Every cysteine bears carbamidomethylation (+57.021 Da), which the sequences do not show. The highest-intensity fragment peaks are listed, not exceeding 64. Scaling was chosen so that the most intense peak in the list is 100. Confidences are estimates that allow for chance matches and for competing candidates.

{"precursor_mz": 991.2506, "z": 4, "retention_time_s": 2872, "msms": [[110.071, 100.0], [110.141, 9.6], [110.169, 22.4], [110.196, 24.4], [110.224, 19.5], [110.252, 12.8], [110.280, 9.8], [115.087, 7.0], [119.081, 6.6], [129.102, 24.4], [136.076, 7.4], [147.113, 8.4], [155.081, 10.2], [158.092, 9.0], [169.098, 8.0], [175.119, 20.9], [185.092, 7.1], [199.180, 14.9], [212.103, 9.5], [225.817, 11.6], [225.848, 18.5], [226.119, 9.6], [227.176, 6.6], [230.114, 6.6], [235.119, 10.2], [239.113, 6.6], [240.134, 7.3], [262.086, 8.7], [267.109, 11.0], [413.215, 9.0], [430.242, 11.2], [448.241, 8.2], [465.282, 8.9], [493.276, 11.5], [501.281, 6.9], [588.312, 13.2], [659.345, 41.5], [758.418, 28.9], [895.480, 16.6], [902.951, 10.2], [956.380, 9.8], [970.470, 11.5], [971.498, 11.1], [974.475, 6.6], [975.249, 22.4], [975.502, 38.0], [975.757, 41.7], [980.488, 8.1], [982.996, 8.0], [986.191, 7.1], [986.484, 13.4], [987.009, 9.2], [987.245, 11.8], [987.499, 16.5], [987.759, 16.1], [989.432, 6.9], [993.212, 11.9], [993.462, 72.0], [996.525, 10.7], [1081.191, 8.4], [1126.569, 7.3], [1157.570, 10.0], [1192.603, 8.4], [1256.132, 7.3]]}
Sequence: LIEHPS(-h2o)SSHQM(ox)LSEIRPQAIEQVQTQTHVASAPASR
Conf.: doubtful
Close rivals: LIEHPSS(-h2o)SHQM(ox)LSEIRPQAIEQVQTQTHVASAPASR (doubtful); LIEHPSSS(-h2o)HQM(ox)LSEIRPQAIEQVQTQTHVASAPASR (doubtful); LIEHPSSSHQM(ox)LSEIRPQAIEQVQT(-h2o)QTHVASAPASR (doubtful)
Labelled peaks (first sequence): y1 (175.119); y4 (430.242); y5 (501.281); y6 (588.312); y8 (758.418); y9 (895.480); y9^2 (448.241); y10 (996.525); b2 (227.176); b4 (493.276); b6 (659.345); b9 (970.470); y1-NH3 (158.092); y4-NH3 (413.215); a2 (199.180); a4 (465.282); parent-NH3^4 (987.009); internal ASA-H2O (212.103); internal ASA (230.114); internal APA (240.134); imm H (110.071)

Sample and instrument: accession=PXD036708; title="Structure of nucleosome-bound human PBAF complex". Species: Homo sapiens. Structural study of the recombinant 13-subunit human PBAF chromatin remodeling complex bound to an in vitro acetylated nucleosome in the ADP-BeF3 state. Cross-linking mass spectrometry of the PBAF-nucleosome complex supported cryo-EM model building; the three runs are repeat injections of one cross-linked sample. Recorded for this sample: strain: Expi293F; material: purified recombinant PBAF complex bound to acetylated nucleosome; treatment: DSS cross-linking with ADP-BeF3. The proteins had been digested by trypsin. Measured on Q Exactive (HCD).